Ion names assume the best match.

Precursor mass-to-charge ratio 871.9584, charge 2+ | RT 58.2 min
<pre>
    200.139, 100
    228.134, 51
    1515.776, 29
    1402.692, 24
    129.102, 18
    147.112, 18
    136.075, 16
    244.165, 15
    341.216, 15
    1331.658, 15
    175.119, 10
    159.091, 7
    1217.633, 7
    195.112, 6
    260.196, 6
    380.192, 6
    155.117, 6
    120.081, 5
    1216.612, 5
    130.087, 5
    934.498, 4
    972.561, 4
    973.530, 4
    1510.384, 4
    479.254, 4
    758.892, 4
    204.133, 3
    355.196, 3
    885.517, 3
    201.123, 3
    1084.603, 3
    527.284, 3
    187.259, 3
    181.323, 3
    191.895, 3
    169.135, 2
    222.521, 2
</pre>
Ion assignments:
| m/z | ion |
|---|---|
| 129.102 | y(1)-H2O |
| 130.087 | y(1)-NH3 |
| 147.112 | y(1) |
| 159.091 | immonium W |
| 200.139 | a(2) |
| 228.134 | b(2) |
| 260.196 | y(2) |
| 341.216 | b(3) |
| 527.284 | b(5) |
| 885.517 | y(7) |
| 972.561 | y(8) |
| 1216.612 | y(10) |
| 1331.658 | y(11) |
| 1402.692 | y(12) |
| 1515.776 | y(13) |
Top candidate: (cam)-GILADEDSSRPVWLK (0.70); alternatively another sequence or form (0.30)
Observed mass: 1741.902 Da

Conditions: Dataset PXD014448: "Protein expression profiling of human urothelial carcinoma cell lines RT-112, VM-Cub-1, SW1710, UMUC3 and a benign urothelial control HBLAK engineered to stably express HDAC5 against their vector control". In terms of species, the sample is from Homo sapiens. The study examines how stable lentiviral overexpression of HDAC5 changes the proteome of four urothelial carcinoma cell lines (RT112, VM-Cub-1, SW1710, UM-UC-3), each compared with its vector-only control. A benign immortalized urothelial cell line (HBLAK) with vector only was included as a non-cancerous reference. Recorded for this sample: strain: RT-112; material: cultured cells; genotype: HDAC5 overexpression (lentiviral); health: urothelial carcinoma; medium: DMEM GlutaMAX with 10% fetal calf serum. The protease here was trypsin. Precursors were fragmented using HCD; instrument: Q Exactive.